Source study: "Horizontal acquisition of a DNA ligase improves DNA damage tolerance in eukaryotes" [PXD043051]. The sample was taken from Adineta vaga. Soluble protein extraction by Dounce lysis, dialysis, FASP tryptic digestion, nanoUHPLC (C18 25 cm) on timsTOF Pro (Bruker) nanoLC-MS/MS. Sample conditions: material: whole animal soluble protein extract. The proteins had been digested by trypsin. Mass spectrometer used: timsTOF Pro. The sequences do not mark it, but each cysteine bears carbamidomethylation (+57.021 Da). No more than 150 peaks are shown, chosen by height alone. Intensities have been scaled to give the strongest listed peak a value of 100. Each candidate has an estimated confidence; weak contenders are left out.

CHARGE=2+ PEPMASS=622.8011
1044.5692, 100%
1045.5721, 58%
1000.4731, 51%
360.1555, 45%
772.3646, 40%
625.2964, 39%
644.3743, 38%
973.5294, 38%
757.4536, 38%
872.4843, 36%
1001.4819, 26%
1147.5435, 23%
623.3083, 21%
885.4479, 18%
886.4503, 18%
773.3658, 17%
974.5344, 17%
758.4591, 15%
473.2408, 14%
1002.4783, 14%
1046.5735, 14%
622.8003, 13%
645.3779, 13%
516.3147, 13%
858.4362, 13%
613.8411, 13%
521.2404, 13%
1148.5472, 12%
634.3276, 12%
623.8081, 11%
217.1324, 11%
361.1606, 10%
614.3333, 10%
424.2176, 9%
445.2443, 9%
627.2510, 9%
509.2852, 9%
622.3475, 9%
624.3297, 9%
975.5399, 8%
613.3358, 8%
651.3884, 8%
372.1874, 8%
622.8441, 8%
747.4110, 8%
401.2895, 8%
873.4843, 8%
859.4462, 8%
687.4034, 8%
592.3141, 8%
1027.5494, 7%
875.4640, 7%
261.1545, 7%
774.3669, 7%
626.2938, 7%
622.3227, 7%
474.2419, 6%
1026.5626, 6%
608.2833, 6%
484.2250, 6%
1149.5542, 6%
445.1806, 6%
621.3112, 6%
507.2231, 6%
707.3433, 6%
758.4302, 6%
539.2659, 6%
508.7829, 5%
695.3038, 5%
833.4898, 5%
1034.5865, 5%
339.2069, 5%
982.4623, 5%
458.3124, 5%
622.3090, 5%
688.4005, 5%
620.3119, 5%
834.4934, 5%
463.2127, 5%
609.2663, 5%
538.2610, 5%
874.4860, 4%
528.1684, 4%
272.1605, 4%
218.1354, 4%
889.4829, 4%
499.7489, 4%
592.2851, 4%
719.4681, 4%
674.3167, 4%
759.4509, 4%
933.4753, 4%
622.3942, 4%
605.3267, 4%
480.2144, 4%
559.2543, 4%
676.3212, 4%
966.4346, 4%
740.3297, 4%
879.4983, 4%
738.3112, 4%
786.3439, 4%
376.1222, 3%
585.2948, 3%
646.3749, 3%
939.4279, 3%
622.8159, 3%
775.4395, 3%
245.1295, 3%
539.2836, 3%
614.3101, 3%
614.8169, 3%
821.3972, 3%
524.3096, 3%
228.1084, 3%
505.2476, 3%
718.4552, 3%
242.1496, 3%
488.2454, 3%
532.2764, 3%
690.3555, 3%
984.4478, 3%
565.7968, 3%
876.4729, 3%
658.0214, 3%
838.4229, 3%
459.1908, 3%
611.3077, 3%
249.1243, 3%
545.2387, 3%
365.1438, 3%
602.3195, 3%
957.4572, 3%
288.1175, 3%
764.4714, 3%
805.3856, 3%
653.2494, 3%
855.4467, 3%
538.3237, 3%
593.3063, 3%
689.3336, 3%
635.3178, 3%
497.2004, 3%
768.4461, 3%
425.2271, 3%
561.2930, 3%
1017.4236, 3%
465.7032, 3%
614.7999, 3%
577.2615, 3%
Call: PFDLFSNYNK
ID confidence: 0.99
Runners-up: -
Molecular formula: C59H81N13O17 | Calculated monoisotopic mass: 1243.5873 Da | Share of listed intensity explained: 34% | Backbone bonds with an ion: 8 of 9 | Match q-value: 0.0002 | Stretches of unproven order: N9-K10
Matched peaks: 217.1324 a_2, 218.1354 a_2 iso1, 245.1295 b_2, 261.1545 y_2, 360.1555 b_3, 361.1606 b_3 iso1, 365.1438 SNY internal, 424.2176 y_3, 445.2443 a_4, 473.2408 b_4, 474.2419 b_4 iso1, 521.2404 y_4-NH3, 538.2610 y_4, 592.3141 a_5, 620.3119 b_5, 622.8003 precursor++, 625.2964 y_5, 626.2938 y_5 iso1, 689.3336 b_6-H2O, 707.3433 b_6, 772.3646 y_6, 773.3658 y_6 iso1, 774.3669 y_6 iso2, 885.4479 y_7, 886.4503 y_7 iso1, 966.4346 b_8-H2O, 982.4623 y_8-H2O, 984.4478 b_8, 1000.4731 y_8, 1001.4819 y_8 iso1, 1002.4783 y_8 iso2, 1147.5435 y_9, 1148.5472 y_9 iso1, 1149.5542 y_9 iso2